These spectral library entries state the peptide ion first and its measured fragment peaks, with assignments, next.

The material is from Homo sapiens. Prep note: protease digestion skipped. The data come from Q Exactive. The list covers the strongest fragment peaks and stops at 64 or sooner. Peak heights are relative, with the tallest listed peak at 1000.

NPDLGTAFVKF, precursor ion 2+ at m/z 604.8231
120.078 / 443, 129.102 / 1000, 132.102 / 124, 133.086 / 97, 136.076 / 276,
159.077 / 69, 166.086 / 190 (y1), 174.055 / 106, 182.081 / 115, 184.109 / 84 (a2),
185.093 / 73, 195.076 / 190 (b2-17), 201.124 / 73, 212.103 / 363 (b2), 213.087 / 187,
216.098 / 86, 228.171 / 184, 231.170 / 119, 277.155 / 83 (y2-17), 292.094 / 110,
293.074 / 105, 294.181 / 681 (y2), 309.118 / 71 (b3-18), 310.104 / 152 (b3-17), 327.130 / 99 (b3),
377.182 / 88 (int(GTAF)), 393.249 / 167 (y3), 423.187 / 73 (b4-17), 440.214 / 127 (b4), 458.238 / 94,
476.248 / 79, 540.314 / 118 (y4), 575.247 / 83, 593.257 / 71, 611.355 / 121 (y5),
617.260 / 131, 635.276 / 70, 651.301 / 84, 665.258 / 145, 702.345 / 80,
712.405 / 91 (y6), 736.327 / 216, 746.321 / 82, 764.323 / 348, 769.427 / 492 (y7),
782.333 / 84, 799.367 / 116 (b8-17), 833.346 / 296, 851.363 / 113, 859.541 / 111,
868.388 / 89, 881.398 / 75, 882.510 / 371 (y8), 885.359 / 138, 898.415 / 178,
915.433 / 108, 951.420 / 77, 961.410 / 232, 979.414 / 359, 997.533 / 327 (y9),
1071.609 / 70, 1094.590 / 208 (y10), 1174.578 / 195, 1190.659 / 82
Assignment confidence: confident, 99%

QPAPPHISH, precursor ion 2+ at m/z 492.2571
120.081 / 19, 123.739 / 23, 125.508 / 16, 125.688 / 19, 129.102 / 33,
129.430 / 17, 130.050 / 23, 136.062 / 44, 141.102 / 46 (int(PA-28)), 156.077 / 359 (y1),
166.054 / 31, 169.097 / 42 (int(PA)), 180.113 / 50, 181.098 / 72, 205.593 / 19,
208.108 / 187 (b2-18), 209.091 / 109 (b2-17), 225.098 / 98 (y2-18), 235.119 / 70 (int(PH)), 243.109 / 311 (y2),
255.171 / 49, 272.196 / 47, 279.145 / 50 (b3-18), 295.656 / 67 (y5(2+)), 298.811 / 26,
304.179 / 23, 305.659 / 53 (b6-18(2+)), 316.176 / 34, 335.175 / 47 (y6-18(2+)), 338.178 / 34 (y3-18),
348.202 / 28 (int(PHI)), 349.183 / 30, 356.194 / 133 (y3), 417.974 / 29, 435.238 / 57 (int(PHIS)),
445.255 / 62 (int(PPHI)), 460.742 / 49, 474.282 / 429, 483.250 / 200 (precursor-18(2+)), 483.745 / 272 (precursor-17(2+)),
494.987 / 96, 516.293 / 102, 532.287 / 89 (int(PPHIS)), 550.299 / 46, 572.292 / 32 (y5-18),
582.310 / 59, 583.297 / 71, 585.311 / 33, 590.306 / 484 (y5), 603.326 / 32,
610.308 / 205 (b6-18), 611.299 / 165 (b6-17), 669.353 / 43 (y6-18), 687.356 / 1000 (y6), 695.396 / 189,
696.391 / 13, 723.399 / 177 (b7-18), 724.387 / 134, 758.394 / 160 (y7), 792.412 / 113,
793.400 / 70, 810.422 / 124 (b8-18), 811.415 / 133 (b8-17)
Assignment confidence: confident, 99%

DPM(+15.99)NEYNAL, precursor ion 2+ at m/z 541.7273
120.074 / 100, 129.102 / 61, 132.102 / 186 (y1), 136.075 / 360 (imm. Y), 165.055 / 63,
166.086 / 79, 182.081 / 130, 183.076 / 36, 203.139 / 83 (y2), 212.978 / 43,
221.129 / 109, 230.989 / 35, 235.144 / 48, 247.110 / 33, 265.085 / 58,
278.115 / 35, 331.098 / 73, 337.200 / 48, 352.122 / 32, 359.125 / 41,
359.196 / 38, 369.177 / 35, 435.196 / 78, 459.279 / 33, 474.164 / 68 (b4),
475.775 / 34, 484.784 / 139, 488.181 / 88, 494.180 / 38, 585.203 / 32 (b5-18),
586.186 / 38 (b5-17), 603.205 / 457 (b5), 607.238 / 52, 609.334 / 40, 623.260 / 85,
641.270 / 60, 686.283 / 34, 720.255 / 159, 720.430 / 70, 749.251 / 34 (b6-17),
765.460 / 136, 766.274 / 164 (b6), 770.326 / 49, 771.372 / 202, 788.338 / 149,
803.463 / 40, 809.487 / 200, 819.329 / 42, 819.497 / 51, 823.436 / 107,
863.289 / 40 (b7-17), 870.440 / 255, 880.318 / 98 (b7), 951.354 / 47 (b8), 963.455 / 68,
967.558 / 628, 981.471 / 577, 999.482 / 508, 1027.460 / 191, 1045.473 / 652,
1063.479 / 280, 1063.624 / 114, 1080.644 / 1000, 1081.484 / 85
Assignment confidence: confident, 99%

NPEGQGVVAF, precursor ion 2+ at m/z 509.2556
120.075 / 552, 127.087 / 60, 129.102 / 202, 132.102 / 100, 133.086 / 86,
136.076 / 158, 141.102 / 98, 143.118 / 50 (int(VA-28)), 166.086 / 1000 (y1), 169.097 / 150,
171.113 / 126 (int(VA)), 186.124 / 776, 191.118 / 50, 211.144 / 44, 212.103 / 58 (b2),
214.118 / 220, 221.129 / 54, 227.103 / 67 (int(PE)), 237.123 / 437 (y2), 238.155 / 220,
279.098 / 44, 285.157 / 54 (int(QGV)), 286.138 / 114, 294.181 / 138, 323.135 / 50 (b3-18),
324.119 / 44 (b3-17), 327.664 / 94, 341.146 / 76 (b3), 341.663 / 50, 357.216 / 48,
385.210 / 78, 395.194 / 52, 403.235 / 174, 412.181 / 114 (int(PEGQ)), 415.192 / 47,
494.262 / 45, 495.198 / 53, 502.303 / 193, 526.221 / 100 (b5), 540.276 / 75,
566.221 / 127 (b6-17), 568.271 / 148 (int(PEGQGV)), 583.247 / 494 (b6), 601.371 / 93, 637.295 / 115,
647.284 / 55, 648.266 / 75, 654.320 / 221 (a7), 664.304 / 76 (b7-18), 665.289 / 400 (b7-17),
667.337 / 45, 682.315 / 830 (b7), 716.396 / 81, 734.411 / 45, 753.376 / 47,
763.376 / 61 (b8-18), 764.361 / 136 (b8-17), 771.405 / 183, 781.384 / 312 (b8), 787.435 / 509,
805.446 / 264, 852.417 / 67 (b9), 896.492 / 65, 914.505 / 61
Assignment confidence: probable, 95%